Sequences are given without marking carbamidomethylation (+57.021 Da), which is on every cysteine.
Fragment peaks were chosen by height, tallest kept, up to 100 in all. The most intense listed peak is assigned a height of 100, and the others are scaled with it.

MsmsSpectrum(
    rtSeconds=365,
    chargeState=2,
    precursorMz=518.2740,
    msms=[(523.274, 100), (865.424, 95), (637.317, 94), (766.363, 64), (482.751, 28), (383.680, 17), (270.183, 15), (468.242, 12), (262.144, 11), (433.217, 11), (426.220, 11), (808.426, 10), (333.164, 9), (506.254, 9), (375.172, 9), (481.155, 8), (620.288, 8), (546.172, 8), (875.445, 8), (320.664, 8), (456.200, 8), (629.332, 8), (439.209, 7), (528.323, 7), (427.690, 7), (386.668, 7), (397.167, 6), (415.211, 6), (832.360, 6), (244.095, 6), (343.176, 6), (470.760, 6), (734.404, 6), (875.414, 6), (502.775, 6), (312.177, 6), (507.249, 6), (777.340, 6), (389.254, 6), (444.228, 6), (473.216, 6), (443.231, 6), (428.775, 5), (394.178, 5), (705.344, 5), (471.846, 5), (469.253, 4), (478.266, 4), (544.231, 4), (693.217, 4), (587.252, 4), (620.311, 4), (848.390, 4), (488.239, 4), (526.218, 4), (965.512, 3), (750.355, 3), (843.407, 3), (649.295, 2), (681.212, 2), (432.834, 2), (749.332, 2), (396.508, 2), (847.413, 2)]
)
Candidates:
  AVVENPNHR, 99%
Precursor error: +7.4 ppm
Protein's organism: Brucella abortus
Residues the ladder does not order: H8-R9
Labelled peaks: y2 312.177; y3 426.220; y4 523.274; y4 2+ 262.144; y5 637.317; y6 766.363; y6 2+ 383.680; y7 865.424; y7 2+ 433.217; y8 2+ 482.751; b3 270.183; y4-NH3 506.254; y5-NH3 620.288; y6-NH3 749.332; y6-NH3 2+ 375.172; y7-H2O 847.413; y7-NH3 848.390; b8-H2O 843.407

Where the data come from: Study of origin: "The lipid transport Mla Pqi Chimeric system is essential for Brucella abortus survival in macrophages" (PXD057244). The sample was prepared from Brucella abortus. The sample: material: cell lysate; extract: Strep-tag affinity pull-down of MpcA (MagStrep XT beads). The protein sample was treated with trypsin for digestion. Instrument = timsTOF Pro.